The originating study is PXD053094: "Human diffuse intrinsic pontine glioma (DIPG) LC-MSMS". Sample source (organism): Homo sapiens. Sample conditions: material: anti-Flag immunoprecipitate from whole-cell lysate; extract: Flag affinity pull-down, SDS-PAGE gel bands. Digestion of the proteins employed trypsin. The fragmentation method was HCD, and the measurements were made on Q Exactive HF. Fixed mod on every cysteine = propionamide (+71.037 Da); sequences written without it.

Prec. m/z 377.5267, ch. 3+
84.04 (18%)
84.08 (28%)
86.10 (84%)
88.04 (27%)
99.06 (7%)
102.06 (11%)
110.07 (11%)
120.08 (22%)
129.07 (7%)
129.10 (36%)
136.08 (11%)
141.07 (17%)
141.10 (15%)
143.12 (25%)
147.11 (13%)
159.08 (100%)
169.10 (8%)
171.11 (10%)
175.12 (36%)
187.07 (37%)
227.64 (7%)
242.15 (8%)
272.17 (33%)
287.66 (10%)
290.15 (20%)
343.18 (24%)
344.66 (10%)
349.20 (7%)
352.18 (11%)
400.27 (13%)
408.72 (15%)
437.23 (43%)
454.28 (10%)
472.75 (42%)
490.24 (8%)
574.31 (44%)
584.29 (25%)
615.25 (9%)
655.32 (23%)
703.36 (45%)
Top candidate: DAAGLECKPR, 0.99
Mods: only the fixed ones
Chemical formula: C46H79N15O16S
Precursor error: +2.9 ppm
Bond coverage: 8 of 9
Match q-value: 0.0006
Organism: Homo sapiens
Residues whose order the peaks leave open: D1-A2
Assigned peaks:
84.04 (18%) (immonium E-H2O)
84.08 (28%) (immonium K-NH3)
86.10 (84%) (immonium L/I)
88.04 (27%) (a1)
99.06 (7%) (unassigned)
102.06 (11%) (immonium E)
110.07 (11%) (unassigned)
120.08 (22%) (unassigned)
129.07 (7%) (int(AG))
129.10 (36%) (unassigned)
136.08 (11%) (unassigned)
141.07 (17%) (unassigned)
141.10 (15%) (unassigned)
143.12 (25%) (int(GL-CO))
147.11 (13%) (unassigned)
159.08 (100%) (a2)
169.10 (8%) (unassigned)
171.11 (10%) (int(GL))
175.12 (36%) (y1)
187.07 (37%) (b2)
227.64 (7%) (unassigned)
242.15 (8%) (int(AGL))
272.17 (33%) (y2)
287.66 (10%) (y4++)
290.15 (20%) (unassigned)
343.18 (24%) (y5-H2O++)
344.66 (10%) (unassigned)
349.20 (7%) (unassigned)
352.18 (11%) (y5++)
400.27 (13%) (y3)
408.72 (15%) (y6++)
437.23 (43%) (y7++)
454.28 (10%) (unassigned)
472.75 (42%) (y8++)
490.24 (8%) (unassigned)
574.31 (44%) (y4)
584.29 (25%) (unassigned)
615.25 (9%) (unassigned)
655.32 (23%) (unassigned)
703.36 (45%) (y5)